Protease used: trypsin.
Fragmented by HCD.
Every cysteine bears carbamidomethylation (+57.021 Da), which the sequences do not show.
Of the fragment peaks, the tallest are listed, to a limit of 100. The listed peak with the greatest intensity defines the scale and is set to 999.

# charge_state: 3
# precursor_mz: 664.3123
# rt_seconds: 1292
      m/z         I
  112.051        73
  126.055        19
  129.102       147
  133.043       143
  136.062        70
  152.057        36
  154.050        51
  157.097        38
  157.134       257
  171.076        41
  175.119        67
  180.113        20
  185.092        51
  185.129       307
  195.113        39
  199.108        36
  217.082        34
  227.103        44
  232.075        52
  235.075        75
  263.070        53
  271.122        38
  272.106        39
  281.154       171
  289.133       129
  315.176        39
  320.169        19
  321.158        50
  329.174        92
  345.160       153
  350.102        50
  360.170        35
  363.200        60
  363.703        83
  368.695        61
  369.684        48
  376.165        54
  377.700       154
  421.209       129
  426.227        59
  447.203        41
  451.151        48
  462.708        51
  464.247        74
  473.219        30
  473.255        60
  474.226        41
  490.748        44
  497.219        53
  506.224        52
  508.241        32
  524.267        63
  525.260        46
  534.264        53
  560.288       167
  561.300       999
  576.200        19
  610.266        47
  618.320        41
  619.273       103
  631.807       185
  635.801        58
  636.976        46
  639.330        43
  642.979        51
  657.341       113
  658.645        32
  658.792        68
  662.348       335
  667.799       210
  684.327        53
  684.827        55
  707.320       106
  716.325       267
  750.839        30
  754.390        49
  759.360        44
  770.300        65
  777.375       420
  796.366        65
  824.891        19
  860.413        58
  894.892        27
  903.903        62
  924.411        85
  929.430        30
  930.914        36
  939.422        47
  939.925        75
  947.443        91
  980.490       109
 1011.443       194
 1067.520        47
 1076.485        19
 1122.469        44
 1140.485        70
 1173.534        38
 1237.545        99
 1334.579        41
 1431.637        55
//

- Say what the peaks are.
  y1: 175.119
y3: 363.200
y4: 464.247
y5: 561.300
y5 2+: 281.154
y6: 662.348
y7: 777.375
y8: 924.411
y8 2+: 462.708
y9: 1011.443
y9 2+: 506.224
y10: 1140.485
y11: 1237.545
y11 2+: 619.273
y12 2+: 667.799
y13: 1431.637
y13 2+: 716.325
y16 2+: 903.903
y17 2+: 939.422
b2: 185.129
b3: 345.160
b4: 473.255
b5: 560.288
b6: 657.341
b6 2+: 329.174
b7: 754.390
b7 2+: 377.700
b8 2+: 426.227
b9: 980.490
b9 2+: 490.748
b10: 1067.520
b10 2+: 534.264
y7-H2O: 759.360
y8-CH4SO: 860.413
y9-CH4SO: 947.443
y9-CH4SO 2+: 474.226
y9-H2O 2+: 497.219
y10-CH4SO: 1076.485
y10-H2O: 1122.469
y11-CH4SO: 1173.534
y11-H2O 2+: 610.266
y12-CH4SO 2+: 635.801
y12-H2O 2+: 658.792
y13-CH4SO 2+: 684.327
y13-H2O 2+: 707.320
y14-H2O 2+: 750.839
y16-H2O 2+: 894.892
y17-NH3 2+: 930.914
b6-H2O: 639.330
b6-H2O 2+: 320.169
b7-H2O 2+: 368.695
b10-H2O 2+: 525.260
a2: 157.134
prec-CH4SO 3+: 642.979
int SP-CO: 157.097
int SP: 185.092
int PP: 195.113
int TP: 199.108
int ES: 217.082
int PE: 227.103
int AC: 232.075
int SM(+15.99): 235.075
int M(+15.99)D: 263.070
int CK: 289.133
int SM(+15.99)D: 350.102
int ACK: 360.170
int CKS: 376.165
int PPPE: 421.209
int ACKS: 447.203
int SM(+15.99)DT: 451.151
int CKSP: 473.219
int PPPES: 508.241
int PESM(+15.99)D: 576.200
immonium C(cam): 133.043
y13-CH4SO 2+ iso1: 684.827
y17 2+ iso1: 939.925

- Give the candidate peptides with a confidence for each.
  IACKSPPPESM(+15.99)DTPTSTR
Match confidence: confident, 99%